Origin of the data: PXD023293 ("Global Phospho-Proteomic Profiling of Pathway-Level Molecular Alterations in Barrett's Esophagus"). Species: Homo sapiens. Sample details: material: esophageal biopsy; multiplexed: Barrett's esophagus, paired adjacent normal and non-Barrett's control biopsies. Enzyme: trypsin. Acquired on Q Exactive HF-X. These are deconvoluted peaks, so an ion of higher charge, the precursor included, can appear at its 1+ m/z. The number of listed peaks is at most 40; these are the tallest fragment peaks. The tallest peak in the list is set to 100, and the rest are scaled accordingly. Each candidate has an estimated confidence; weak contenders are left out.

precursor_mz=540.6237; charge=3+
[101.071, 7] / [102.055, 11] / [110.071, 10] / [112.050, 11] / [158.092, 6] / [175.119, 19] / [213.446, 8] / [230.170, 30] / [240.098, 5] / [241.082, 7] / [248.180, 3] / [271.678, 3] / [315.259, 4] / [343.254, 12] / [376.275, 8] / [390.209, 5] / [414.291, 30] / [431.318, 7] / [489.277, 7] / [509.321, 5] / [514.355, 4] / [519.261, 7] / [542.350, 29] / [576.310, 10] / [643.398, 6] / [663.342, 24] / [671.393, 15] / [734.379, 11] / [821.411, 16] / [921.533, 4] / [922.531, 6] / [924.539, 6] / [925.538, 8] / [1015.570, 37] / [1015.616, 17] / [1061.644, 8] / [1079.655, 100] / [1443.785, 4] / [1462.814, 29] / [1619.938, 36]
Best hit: (tmt)-LAQEQSASSVNTR (confidence 99%)
Mods: a TMT 6/10/11-plex tag on the N-terminus | Formula: C63[13C]4H115N20[15N]O25 | Monoisotopic mass: 1618.8478 Da | Precursor error: +0.9 ppm | Matched intensity: 43% | Bond coverage: 11 of 12 | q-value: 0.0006 | Taxon: Homo sapiens | Residues whose order the peaks leave open: N11-T12
Annotated peaks: 414.291 is b2, 230.170 is cleaved tag, 542.350 is b3, 663.342 is y6, 175.119 is y1, 821.411 is y8, 671.393 is b4, 343.254 is b1, 102.055 is immonium E, 734.379 is y7, 576.310 is y5, 489.277 is y4, 101.071 is immonium Q, 643.398 is a4, 158.092 is y1-NH3, 390.209 is y3, 514.355 is a3, 315.259 is a1